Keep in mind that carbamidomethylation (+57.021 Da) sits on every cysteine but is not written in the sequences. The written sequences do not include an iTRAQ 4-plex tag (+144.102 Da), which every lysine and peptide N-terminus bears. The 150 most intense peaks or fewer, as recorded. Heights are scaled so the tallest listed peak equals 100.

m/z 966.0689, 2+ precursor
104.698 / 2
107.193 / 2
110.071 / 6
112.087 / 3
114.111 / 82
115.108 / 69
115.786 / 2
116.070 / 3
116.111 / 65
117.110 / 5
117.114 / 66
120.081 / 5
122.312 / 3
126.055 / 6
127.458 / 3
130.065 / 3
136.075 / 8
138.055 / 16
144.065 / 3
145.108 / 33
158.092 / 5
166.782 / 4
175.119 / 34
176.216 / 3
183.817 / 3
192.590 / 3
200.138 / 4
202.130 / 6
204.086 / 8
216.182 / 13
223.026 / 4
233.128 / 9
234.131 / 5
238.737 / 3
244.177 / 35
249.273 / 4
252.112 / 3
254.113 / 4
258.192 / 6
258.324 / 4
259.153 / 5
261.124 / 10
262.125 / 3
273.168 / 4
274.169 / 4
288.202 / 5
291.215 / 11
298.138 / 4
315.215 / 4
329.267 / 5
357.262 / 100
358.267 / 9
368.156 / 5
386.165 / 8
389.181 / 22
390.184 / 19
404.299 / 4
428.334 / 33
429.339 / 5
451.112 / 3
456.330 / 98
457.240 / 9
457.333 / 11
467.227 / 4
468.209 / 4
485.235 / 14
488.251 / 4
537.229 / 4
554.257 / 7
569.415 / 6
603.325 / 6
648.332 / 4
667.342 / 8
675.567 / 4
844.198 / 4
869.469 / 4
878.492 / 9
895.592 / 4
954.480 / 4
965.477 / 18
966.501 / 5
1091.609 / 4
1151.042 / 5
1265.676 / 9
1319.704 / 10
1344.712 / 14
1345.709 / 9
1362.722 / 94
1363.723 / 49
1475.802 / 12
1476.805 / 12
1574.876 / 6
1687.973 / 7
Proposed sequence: VLVIPSSNVSITTSTIR
Conf.: 99%
Chemical formula: C82[13C]3H151N22[15N]O27 | Calculated monoisotopic mass: 1930.1221 Da | Bonds covered: 9 of 16 | Source protein: Family with sequence similarity 8, member A1 (Fam8a1, Q3URQ4) | Residues: 340-356 | Protein's organism: Mus musculus | Order taken from the database: N8-V9, S10-T15
Assigned peaks: Imm-R-NH3 112.087 | reporter ion 114.111 | reporter ion 115.108 | reporter ion 116.111 | reporter ion 117.110 | reporter ion 117.114 | whole tag 145.108 | y1-NH3 158.092 | y1 175.119 | a1 216.182 | b1 244.177 | y2 288.202 | a2 329.267 | b2 357.262 | b2 13C 358.267 | internal-PSSN 386.165 | a3 428.334 | a3 13C 429.339 | b3 456.330 | b3 13C 457.333 | internal-PSSNV 485.235 | b4 569.415 | y8 878.492 | y10 1091.609 | y12 1265.676 | y13-H2O 1344.712 | y13-H2O 13C 1345.709 | y13 1362.722 | y13 13C 1363.723 | y14 1475.802 | y14 13C 1476.805 | y15 1574.876 | y16 1687.973

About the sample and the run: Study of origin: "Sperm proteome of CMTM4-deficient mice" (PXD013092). Sample: Mus musculus. Experimental condition: material: sperm; itraq mix: Cmtm4 knockout and wild type. Protease for the digest: trypsin. MS instrument: Q Exactive.